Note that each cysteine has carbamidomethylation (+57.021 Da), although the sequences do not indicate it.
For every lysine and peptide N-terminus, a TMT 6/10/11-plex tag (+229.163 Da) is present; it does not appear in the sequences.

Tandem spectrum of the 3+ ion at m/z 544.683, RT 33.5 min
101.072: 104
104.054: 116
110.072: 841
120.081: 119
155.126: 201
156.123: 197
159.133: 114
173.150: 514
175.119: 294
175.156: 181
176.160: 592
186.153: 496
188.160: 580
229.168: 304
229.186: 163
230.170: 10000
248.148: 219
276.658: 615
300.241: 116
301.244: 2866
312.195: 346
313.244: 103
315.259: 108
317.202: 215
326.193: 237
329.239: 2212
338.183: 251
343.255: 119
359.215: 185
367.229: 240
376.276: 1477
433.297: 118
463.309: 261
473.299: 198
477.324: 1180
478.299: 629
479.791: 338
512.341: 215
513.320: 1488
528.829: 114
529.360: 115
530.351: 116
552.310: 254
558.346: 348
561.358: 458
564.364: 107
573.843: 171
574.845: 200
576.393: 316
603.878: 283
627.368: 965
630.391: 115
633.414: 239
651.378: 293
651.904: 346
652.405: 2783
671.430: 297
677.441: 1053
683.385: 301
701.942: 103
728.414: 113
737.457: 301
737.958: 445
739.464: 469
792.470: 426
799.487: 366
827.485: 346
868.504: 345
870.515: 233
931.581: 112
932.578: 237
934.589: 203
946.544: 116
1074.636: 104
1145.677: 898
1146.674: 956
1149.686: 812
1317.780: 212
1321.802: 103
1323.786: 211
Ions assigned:
230.170,whole tag
301.244,a1
329.239,b1
376.276,y1
477.324,y2
478.299,b5++
512.341,internal-PGK
528.829,b6++
576.393,y3
603.878,y7++
627.368,internal-PGKD
652.405,y8++
677.441,y4
728.414,internal-PGKDT
792.470,y5
827.485,internal-PGKDTV
Leading candidate: VPGKDTVTK (prob. 99%)
Modifications: only the fixed ones
Molecular formula: C65[13C]12H133N14[15N]3O20
Calculated mass: 1631.0226 Da
Cleavages seen: 7 of 8
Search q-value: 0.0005
Taxon: Mus musculus
Precursor neutral mass: 1631.027 Da
Stretches of unproven order: G3-K4

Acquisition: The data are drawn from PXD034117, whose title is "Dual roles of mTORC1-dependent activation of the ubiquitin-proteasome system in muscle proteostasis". The sample is from Mus musculus. Experimental condition: material: skeletal muscle. The proteins were cleaved with trypsin. Instrument for these spectra: Q Exactive HF.